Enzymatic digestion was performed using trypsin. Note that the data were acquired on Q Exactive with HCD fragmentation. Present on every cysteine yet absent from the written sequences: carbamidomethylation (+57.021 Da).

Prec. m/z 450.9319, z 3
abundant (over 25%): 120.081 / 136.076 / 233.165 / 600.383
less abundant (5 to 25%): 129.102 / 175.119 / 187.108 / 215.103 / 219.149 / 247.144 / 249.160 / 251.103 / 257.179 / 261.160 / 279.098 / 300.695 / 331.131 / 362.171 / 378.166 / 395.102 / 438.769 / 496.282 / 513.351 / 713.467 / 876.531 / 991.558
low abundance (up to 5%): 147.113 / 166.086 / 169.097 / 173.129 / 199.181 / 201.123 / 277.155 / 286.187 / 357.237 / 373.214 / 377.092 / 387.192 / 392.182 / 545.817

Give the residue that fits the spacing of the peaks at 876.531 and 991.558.
The match is aspartate (D): gap 115.027, residue mass 115.027.

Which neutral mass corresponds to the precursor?
Applying (m/z − 1.00728) × 3 yields 1349.774 Da.

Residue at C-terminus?
Arginine, R.

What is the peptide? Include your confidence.
#1 LFVDYLSPLKR (confident, 99%)

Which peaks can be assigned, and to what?
| m/z | ion |
|---|---|
| 120.08 | F immonium |
| 136.08 | Y immonium |
| 173.13 | int LS-CO |
| 175.12 | y1 |
| 187.11 | int VD-CO |
| 201.12 | int LS |
| 215.10 | int VD |
| 219.15 | int FV-CO |
| 233.17 | a2 |
| 247.14 | int FV |
| 249.16 | int YL-CO |
| 251.10 | int DY-CO |
| 257.18 | y4++ |
| 261.16 | b2 |
| 277.16 | int YL |
| 279.10 | int DY |
| 286.19 | y2-NH3 |
| 300.70 | y5++ |
| 357.24 | y6++ |
| 362.17 | int FVD |
| 378.17 | int VDY |
| 392.18 | int DYL |
| 438.77 | y7++ |
| 496.28 | y8++ |
| 513.35 | y4 |
| 545.82 | y9++ |
| 600.38 | y5 |
| 713.47 | y6 |
| 876.53 | y7 |
| 991.56 | y8 |

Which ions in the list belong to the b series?
b2.

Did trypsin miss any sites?
The chain stayed uncut after K10, which makes 1.